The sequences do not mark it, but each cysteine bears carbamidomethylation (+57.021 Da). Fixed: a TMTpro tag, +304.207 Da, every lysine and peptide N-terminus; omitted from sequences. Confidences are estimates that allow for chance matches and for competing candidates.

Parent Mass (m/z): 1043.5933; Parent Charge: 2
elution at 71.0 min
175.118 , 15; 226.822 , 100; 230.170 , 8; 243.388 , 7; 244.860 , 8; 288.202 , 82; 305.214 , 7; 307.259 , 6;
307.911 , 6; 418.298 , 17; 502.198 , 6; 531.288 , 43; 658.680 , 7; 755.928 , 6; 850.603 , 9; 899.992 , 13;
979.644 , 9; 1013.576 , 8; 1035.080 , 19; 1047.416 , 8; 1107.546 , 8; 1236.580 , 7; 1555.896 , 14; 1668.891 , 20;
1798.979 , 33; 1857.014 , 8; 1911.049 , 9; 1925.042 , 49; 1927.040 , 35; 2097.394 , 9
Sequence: IKEFLSNDQDIR
Certainty: secure
PTMs: only the fixed ones
Calculated monoisotopic mass: 2085.1715 Da
Share of listed intensity explained: 51%
Bond coverage: 6 of 11
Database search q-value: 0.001
Protein match: Polyhydroxyalkanoic acid system protein (Bd3312, Q6MI58)
Residues: 21-32
Species: Bdellovibrio bacteriovorus
What each peak is: 288.202: y2, 531.288: y4, 1798.979: b10, 1668.891: y11, 1035.080: parent-NH3^2, 418.298: b1, 175.118: y1, 1555.896: b8, 899.992: b10^2, 979.644: b3, 850.603: b2, 1107.546: y9, 1236.580: y10, 305.214: intact tag

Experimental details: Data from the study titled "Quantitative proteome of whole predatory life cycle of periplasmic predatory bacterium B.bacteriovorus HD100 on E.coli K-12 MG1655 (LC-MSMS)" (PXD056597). The sample is from Bdellovibrio bacteriovorus HD100. The sample: strain: HD100 and K-12 MG1655; material: cell pellet; genotype: wild type; medium: Ca/HEPES buffer. The digest was prepared with trypsin. Acquisition was done on Orbitrap Fusion Lumos.